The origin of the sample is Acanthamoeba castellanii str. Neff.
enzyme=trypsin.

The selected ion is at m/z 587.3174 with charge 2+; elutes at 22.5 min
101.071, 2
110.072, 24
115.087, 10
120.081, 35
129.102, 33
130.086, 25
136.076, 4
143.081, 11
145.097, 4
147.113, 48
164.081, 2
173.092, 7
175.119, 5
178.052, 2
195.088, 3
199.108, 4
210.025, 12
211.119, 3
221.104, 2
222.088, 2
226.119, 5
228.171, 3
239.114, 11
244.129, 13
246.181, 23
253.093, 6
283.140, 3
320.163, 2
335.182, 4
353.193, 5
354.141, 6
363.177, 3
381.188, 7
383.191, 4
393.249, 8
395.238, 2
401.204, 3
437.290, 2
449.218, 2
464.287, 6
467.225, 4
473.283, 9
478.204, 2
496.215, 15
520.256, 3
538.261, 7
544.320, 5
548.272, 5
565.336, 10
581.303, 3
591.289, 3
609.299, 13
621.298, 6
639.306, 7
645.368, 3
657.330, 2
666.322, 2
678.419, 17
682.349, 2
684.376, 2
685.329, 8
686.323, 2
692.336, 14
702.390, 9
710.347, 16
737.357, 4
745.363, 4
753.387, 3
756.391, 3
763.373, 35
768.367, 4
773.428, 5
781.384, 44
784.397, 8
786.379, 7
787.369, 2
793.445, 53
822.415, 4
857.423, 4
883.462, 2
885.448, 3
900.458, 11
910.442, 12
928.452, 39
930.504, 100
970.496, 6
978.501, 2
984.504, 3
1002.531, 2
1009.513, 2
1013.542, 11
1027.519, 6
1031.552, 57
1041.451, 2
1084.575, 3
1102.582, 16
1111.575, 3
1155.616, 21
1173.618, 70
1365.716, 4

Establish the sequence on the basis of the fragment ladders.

With m/z 587.3174 and charge 2+, the precursor has a neutral mass of 1172.620 Da.

y series, C-terminal residue first, counted from water plus a proton (19.018):
y1 147.113: +128.095 = K
y2 246.181: +99.068 = V
y3 393.249: +147.068 = F
y4 464.287: +71.038 = A
y5 565.336: +101.049 = T
y6 678.419: +113.083 = L/I
y7 793.445: +115.026 = D
y8 930.504: +137.059 = H
y9 1031.552: +101.048 = T
y10 1102.582: +71.030 = A
Final y -> MH+: 71.05 = A

Starting from a proton (1.007), the b series reads from the N-terminus:
b2 143.081: +142.074 = possibly A + A
b3 244.129: +101.048 = T
b4 381.188: +137.059 = H
b5 496.215: +115.027 = D
b6 609.299: +113.084 = L/I
b7 710.347: +101.048 = T
b8 781.384: +71.037 = A
b9 928.452: +147.068 = F
b10 1027.519: +99.067 = V
Step from the last b ion to MH+ less water: 128.10 = K

The spectrum matches AATHDLTAFVK, whose calculated mass is 1172.619 Da. Caveat: nothing in these steps tells L from I.

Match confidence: 99%
Peak labels: 110.072 imm(H) | 115.087 a2 | 120.081 imm(F) | 129.102 y1-18 | 130.086 y1-17 | 143.081 b2 | 145.097 internal-AT-28 | 147.113 y1 | 173.092 internal-AT | 211.119 internal-TH-28 | 221.104 internal-TH-18 | 226.119 b3-18 | 228.171 y2-18 | 239.114 internal-TH | 244.129 b3 | 246.181 y2 | 253.093 internal-HD | 320.163 internal-TAF | 353.193 a4 | 354.141 internal-THD | 363.177 b4-18 | 381.188 b4 | 393.249 y3 | 401.204 internal-DLTA | 464.287 y4 | 467.225 internal-THDL | 478.204 b5-18 | 496.215 b5 | 565.336 y5 | 581.303 a6 | 591.289 b6-18 | 609.299 b6 | 678.419 y6 | 682.349 a7 | 692.336 b7-18 | 710.347 b7 | 753.387 a8 | 763.373 b8-18 | 781.384 b8 | 793.445 y7 | 900.458 a9 | 910.442 b9-18 | 928.452 b9 | 930.504 y8 | 1009.513 b10-18 | 1013.542 y9-18 | 1027.519 b10 | 1031.552 y9 | 1084.575 y10-18 | 1102.582 y10